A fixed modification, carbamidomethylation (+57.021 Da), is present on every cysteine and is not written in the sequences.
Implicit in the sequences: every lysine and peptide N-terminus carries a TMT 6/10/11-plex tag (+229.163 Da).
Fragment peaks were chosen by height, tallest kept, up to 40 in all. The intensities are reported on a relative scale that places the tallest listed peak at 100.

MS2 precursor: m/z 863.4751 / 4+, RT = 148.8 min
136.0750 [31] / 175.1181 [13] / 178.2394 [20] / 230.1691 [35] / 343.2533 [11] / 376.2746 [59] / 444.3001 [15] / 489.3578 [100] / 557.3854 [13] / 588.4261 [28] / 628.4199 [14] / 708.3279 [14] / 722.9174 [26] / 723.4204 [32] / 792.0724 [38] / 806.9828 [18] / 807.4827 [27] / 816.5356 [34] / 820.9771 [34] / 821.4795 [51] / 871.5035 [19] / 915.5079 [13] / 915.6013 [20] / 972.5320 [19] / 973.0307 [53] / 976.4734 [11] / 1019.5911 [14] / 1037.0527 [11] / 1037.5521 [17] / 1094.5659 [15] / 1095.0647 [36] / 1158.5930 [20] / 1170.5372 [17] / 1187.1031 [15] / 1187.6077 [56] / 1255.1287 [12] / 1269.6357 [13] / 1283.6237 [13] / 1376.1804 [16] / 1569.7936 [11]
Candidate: IDGSLVIRPYTPVTSDEDQGYVDLVIK - 0.99
Formula: C150[13C]8H254N34[15N]2O49
Calculated monoisotopic mass: 3449.8699 Da
Error: +0.4 ppm
Share of listed intensity explained: 60%
Protein: NADH-cytochrome b5 reductase (CYB5R1, A0ABI7XJ57)
Position in protein: 89-115
Protein's organism: Felis catus
Fragment ions:
ion	m/z
Imm-Y	136.0750
tag ion	230.1691
b1	343.2533
y1	376.2746
y2	489.3578
y3	588.4261
b11^2	722.9174
b11^2 M+1	723.4204
y5	816.5356
b13^2	820.9771
b13^2 M+1	821.4795
b14^2	871.5035
y6	915.6013
b16^2	972.5320
b17^2	1037.0527
b17^2 M+1	1037.5521
b18^2	1094.5659
b18^2 M+1	1095.0647
b19^2	1158.5930
b20^2	1187.1031

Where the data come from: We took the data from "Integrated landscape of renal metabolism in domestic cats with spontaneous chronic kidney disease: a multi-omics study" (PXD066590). Sample organism: Felis catus. Conditions of this sample: material: kidney cortex. The protease here was trypsin. Instrument used: Orbitrap Fusion Lumos.